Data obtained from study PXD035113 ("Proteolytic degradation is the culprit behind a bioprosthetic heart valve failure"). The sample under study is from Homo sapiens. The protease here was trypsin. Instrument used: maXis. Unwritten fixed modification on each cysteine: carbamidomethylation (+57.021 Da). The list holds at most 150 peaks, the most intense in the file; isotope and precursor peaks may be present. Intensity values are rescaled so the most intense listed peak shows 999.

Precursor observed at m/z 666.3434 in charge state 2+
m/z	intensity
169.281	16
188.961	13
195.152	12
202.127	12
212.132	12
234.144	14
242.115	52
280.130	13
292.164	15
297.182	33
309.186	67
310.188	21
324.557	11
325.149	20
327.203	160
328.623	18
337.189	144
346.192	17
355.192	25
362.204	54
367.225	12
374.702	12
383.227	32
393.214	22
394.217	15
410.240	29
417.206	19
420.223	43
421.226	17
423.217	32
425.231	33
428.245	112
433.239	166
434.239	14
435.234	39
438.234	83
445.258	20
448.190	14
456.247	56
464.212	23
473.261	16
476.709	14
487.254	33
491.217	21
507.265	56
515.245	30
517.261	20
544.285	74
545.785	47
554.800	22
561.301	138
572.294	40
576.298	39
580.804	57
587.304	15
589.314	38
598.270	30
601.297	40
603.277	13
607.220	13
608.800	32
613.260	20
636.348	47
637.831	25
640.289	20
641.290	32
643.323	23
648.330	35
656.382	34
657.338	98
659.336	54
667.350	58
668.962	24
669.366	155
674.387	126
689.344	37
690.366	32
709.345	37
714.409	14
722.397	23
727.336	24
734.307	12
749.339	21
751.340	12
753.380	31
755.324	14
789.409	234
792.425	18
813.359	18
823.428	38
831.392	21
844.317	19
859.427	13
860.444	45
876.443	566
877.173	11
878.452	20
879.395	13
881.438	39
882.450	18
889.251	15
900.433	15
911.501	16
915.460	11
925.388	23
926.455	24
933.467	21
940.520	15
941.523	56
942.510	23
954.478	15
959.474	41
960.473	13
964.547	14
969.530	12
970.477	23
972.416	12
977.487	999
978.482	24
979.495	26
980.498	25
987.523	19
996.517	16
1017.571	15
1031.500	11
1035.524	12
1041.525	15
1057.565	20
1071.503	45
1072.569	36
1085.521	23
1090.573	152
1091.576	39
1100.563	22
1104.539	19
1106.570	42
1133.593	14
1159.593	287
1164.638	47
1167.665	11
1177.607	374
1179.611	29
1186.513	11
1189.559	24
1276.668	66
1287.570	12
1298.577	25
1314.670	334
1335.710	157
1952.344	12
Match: GPSLTSDLQAQSK (prob. 0.99)
Calculated mass: 1330.6729 Da
Precursor mass error: -0.5 ppm
Matched intensity: 55%
Backbone bonds with an ion: 11 of 12
From protein: Vitronectin (VTN, P04004)
Taxon: Homo sapiens
Peptide ends: one end was not made by the enzyme
Order not shown by the fragments: S12-K13
Peak identities: y2 at 234.14, y3 at 362.20, y4 at 433.24, y5 at 561.30, y6 at 674.39, y7 at 789.41, y8 at 876.44, y9 at 977.49, y10 at 1090.57, y10++ at 545.79, y11 at 1177.61, y11++ at 589.31, y12++ at 637.83, b3 at 242.12, b4 at 355.19, b5 at 456.25, b10 at 970.48, y6-H2O at 656.38, y8-NH3 at 859.43, y9-H2O at 959.47, y10-H2O at 1072.57, y11-H2O at 1159.59, y11-NH3++ at 580.80, b4-H2O at 337.19, b5-H2O at 438.23, b7-H2O at 640.29, b8-H2O at 753.38, b9-H2O at 881.44, a4 at 327.20, prec-H2O++ at 657.34, y4 isotope at 434.24, y9-H2O isotope at 960.47, y9 isotope at 978.48, y10 isotope at 1091.58